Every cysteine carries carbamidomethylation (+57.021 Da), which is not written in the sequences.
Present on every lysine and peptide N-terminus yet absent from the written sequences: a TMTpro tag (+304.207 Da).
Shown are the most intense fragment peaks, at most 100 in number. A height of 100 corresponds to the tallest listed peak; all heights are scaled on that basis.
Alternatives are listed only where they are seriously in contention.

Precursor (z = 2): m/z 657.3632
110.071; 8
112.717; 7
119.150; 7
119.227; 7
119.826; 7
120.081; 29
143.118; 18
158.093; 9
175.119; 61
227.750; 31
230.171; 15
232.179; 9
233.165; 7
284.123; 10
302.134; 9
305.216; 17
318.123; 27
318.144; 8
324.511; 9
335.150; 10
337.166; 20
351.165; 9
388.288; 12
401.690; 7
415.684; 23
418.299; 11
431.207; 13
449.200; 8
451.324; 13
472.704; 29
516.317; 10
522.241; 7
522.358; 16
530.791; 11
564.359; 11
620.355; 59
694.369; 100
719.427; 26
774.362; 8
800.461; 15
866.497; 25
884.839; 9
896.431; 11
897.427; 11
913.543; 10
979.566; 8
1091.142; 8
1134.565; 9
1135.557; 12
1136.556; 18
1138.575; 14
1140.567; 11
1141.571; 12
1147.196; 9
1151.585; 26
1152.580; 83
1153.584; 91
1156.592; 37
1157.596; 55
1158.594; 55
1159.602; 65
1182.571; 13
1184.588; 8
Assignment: ISDVFLCR - confident
Precursor mass error: -1.2 ppm | Cleavages seen: 6 of 7 | Protein: Phosphatidylinositol 4-phosphate 3-kinase C2 domain-containing subunit beta (PIK3C2B, O00750) | Protein positions: 1367-1374 | Neutral mass: 1312.712 Da | Order taken from the database: S2-D3
Annotation: 694.369 y5; 175.119 y1; 620.355 b3; 120.081 imm(F); 318.123 y2-NH3; 719.427 b4; 866.497 b5; 305.216 whole tag; 431.207 y3-NH3; 897.427 y7 isotope; 418.299 b1; 896.431 y7; 335.150 y2; 284.123 internal SDV-H2O; 302.134 internal SDV; 158.093 y1-NH3; 449.200 internal SDVF

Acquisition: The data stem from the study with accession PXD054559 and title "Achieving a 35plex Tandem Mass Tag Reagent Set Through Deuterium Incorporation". Sample organism: Homo sapiens. Experimental condition: material: cells. The sample was digested using trypsin. Fragmentation technique: HCD.